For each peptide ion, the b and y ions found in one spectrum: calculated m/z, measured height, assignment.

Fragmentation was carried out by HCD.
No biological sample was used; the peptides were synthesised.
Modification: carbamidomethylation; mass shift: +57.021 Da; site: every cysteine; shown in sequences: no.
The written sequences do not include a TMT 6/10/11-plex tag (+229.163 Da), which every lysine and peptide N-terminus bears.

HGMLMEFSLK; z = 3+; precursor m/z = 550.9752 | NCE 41
184.12(30) "b1++"
212.63(70) "b2++"
278.15(120) "b3++"
334.69(210) "b4++"
367.23(130) "b1+"
376.28(709) "y1+"
400.21(10) "b5++"
424.25(380) "b2+"
464.73(30) "b6++"
489.36(380) "y2+"
555.29(999) "b3+"
576.39(559) "y3+"
668.38(669) "b4+"
723.46(240) "y4+"
799.42(190) "b5+"
852.50(100) "y5+"
928.46(130) "b6+"
983.54(20) "y6+"

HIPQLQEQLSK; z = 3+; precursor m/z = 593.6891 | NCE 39
240.66(10) "b2++"
289.19(40) "b3++"
353.22(200) "b4++"
367.23(230) "b1+"
376.28(180) "y1+"
409.76(40) "b5++"
463.31(300) "y2+"
473.79(20) "b6++"
480.31(999) "b2+"
538.31(10) "b7++"
576.39(170) "y3+"
704.45(60) "y4+"
705.42(130) "b4+"
706.92(40) "y10++"
818.51(40) "b5+"
833.49(80) "y5+"
946.57(10) "b6+"
961.55(20) "y6+"

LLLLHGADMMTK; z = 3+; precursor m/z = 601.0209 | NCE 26
343.25(30) "b1+"
376.28(170) "y1+"
410.29(410) "b5++"
438.80(310) "b6++"
456.34(10) "b2+"
474.32(350) "b7++"
477.32(460) "y2+"
491.75(10) "y7++"
531.83(999) "b8++"
560.28(230) "y8++"
569.42(110) "b3+"
597.35(470) "b9++"
608.36(390) "y3+"
616.82(20) "y9++"
662.87(280) "b10++"
682.51(400) "b4+"
713.39(80) "b11++"
729.90(50) "y11++"
739.40(270) "y4+"
819.57(70) "b5+"
854.43(240) "y5+"
925.47(110) "y6+"
982.49(340) "y7+"
1062.65(10) "b8+"

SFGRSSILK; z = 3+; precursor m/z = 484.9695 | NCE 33
245.18(70) "y2++"
301.73(30) "y3++"
317.20(80) "b1+"
339.20(490) "b4++"
376.28(669) "y1+"
382.72(110) "b5++"
426.23(100) "b6++"
464.27(100) "b2+"
466.81(30) "y6++"
482.77(120) "b7++"
489.36(999) "y2+"
495.32(50) "y7++"
521.29(140) "b3+"
539.32(190) "b8++"
568.85(140) "y8++"
602.44(180) "y3+"
689.48(160) "y4+"
776.51(190) "y5+"

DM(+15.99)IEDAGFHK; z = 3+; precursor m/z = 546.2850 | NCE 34
257.17(999) "y2++"
330.71(200) "y3++"
345.20(60) "b1+"
359.22(210) "y4++"
376.28(609) "y1+"
394.73(879) "y5++"
452.25(60) "y6++"
492.23(80) "b2+"
513.33(509) "y2+"
516.77(20) "y7++"
573.31(20) "y8++"
605.32(80) "b3+"
631.29(20) "b9++"
660.40(50) "y3+"
717.42(90) "y4+"
734.36(30) "b4+"
788.46(20) "y5+"
849.39(180) "b5+"
903.49(20) "y6+"
920.42(30) "b6+"
977.44(90) "b7+"
1032.53(30) "y7+"
1124.51(40) "b8+"

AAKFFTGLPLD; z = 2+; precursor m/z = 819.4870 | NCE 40
247.13(170) "y2+"
301.21(100) "b1+"
344.18(280) "y3+"
372.24(80) "b2+"
512.32(240) "b5++"
562.85(360) "b6++"
591.36(999) "b7++"
647.90(220) "b8++"
696.43(10) "b9++"
729.50(130) "b3+"
876.57(80) "b4+"
1023.64(60) "b5+"
1124.69(50) "b6+"
1181.71(130) "b7+"
1294.79(30) "b8+"